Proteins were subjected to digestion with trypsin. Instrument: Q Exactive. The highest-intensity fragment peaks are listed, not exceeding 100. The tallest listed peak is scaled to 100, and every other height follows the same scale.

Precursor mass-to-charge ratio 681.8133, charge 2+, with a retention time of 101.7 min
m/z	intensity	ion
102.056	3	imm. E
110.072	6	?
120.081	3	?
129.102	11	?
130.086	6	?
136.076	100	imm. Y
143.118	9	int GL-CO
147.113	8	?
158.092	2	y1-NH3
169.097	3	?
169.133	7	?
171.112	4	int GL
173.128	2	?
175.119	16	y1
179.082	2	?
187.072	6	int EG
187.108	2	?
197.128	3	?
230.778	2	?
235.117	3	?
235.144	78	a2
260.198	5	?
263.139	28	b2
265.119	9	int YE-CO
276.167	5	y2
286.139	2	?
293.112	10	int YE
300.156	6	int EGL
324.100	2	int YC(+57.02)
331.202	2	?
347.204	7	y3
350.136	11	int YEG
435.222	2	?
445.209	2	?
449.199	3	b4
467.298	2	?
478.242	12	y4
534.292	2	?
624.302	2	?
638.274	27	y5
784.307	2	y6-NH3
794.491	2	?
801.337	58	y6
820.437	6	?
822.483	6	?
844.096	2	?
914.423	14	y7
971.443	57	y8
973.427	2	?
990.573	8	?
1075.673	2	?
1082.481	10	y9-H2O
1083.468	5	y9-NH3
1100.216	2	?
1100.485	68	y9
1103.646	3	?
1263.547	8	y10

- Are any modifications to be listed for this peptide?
  Yes, the peptide bears carbamidomethylation on C7.

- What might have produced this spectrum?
    VYEGLYC(+57.02)MATR | 99%

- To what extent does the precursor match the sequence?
  Using the theoretical m/z of 681.8127, one obtains an error of +0.9 ppm.

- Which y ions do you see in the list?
  y1, y2, y3, y4, y5, y6, y7, y8, y9 and y10.

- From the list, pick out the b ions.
  b2 and b4.